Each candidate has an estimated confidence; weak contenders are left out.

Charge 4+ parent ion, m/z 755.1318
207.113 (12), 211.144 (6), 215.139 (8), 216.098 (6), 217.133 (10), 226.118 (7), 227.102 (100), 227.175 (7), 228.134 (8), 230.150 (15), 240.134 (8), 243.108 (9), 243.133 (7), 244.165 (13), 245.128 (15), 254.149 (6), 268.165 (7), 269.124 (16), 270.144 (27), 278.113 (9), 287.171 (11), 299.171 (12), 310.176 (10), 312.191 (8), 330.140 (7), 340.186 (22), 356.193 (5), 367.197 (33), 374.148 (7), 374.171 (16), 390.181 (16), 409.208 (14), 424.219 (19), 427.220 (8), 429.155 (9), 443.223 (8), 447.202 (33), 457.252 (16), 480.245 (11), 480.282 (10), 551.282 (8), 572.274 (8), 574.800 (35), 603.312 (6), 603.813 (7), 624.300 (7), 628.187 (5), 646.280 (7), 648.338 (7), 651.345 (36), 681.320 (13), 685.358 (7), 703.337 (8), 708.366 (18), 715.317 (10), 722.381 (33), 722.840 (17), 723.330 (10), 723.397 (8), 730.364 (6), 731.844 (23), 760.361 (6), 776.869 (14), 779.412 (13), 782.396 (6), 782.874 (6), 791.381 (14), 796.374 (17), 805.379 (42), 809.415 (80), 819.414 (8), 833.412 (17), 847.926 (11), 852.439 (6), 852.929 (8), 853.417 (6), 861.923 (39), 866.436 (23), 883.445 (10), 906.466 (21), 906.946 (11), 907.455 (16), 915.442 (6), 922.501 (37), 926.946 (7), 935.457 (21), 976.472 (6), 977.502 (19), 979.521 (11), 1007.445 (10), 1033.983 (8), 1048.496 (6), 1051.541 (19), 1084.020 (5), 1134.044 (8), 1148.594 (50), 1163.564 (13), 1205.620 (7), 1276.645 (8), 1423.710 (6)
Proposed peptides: {"TK[Carbamidomethyl]C[Carbamidomethyl]PGNPVAGHANTFIFPEISAGNIGYK": "50%", "[Carbamidomethyl]-TKC[Carbamidomethyl]PGNPVAGHANTFIFPEISAGNIGYK": "15%", "something else": "35%"}
Localization is not certain.
Labelled peaks (top candidate): int. EI-CO (215.139); int. NT (216.098); int. FP-CO (217.133); int. PE (227.102); int. NI (228.134); int. AGN (243.108); int. EI (243.133); int. FP (245.128); int. PVA (268.165); int. PGN (269.124); b2-NH3 (270.144); b2 (287.171); y2 (310.176); int. SAGN (330.140); int. PEI (340.186); int. AGNI (356.193); y3 (367.197); int. FPE (374.171); int. PEIS (427.220); int. C[Carbamidomethyl]PGN (429.155); b3 (447.202); y4 (480.282); y11++ (574.800); b12++ (624.300); y12++ (648.338); y6 (651.345); b13++ (681.320); b6 (715.317); y7 (722.381); b14-H2O++ (722.840); b14-NH3++ (723.330); b14++ (731.844); b15-H2O++ (796.374); b15++ (805.379); y8 (809.415); b16++ (861.923); y9 (922.501); b17-NH3++ (926.946); b17++ (935.457); b19++ (1048.496); y10 (1051.541); y11 (1148.594)

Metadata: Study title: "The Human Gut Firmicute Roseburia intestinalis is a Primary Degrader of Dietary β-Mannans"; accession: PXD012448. In terms of species, the sample is from Roseburia intestinalis L1-82. Sample details: strain: L1-82; genome: PRJNA30005; medium: YCFA with 0.5% glucose; time: mid-exponential phase. Protease: trypsin. Mass spectrometer Q Exactive, fragmentation HCD.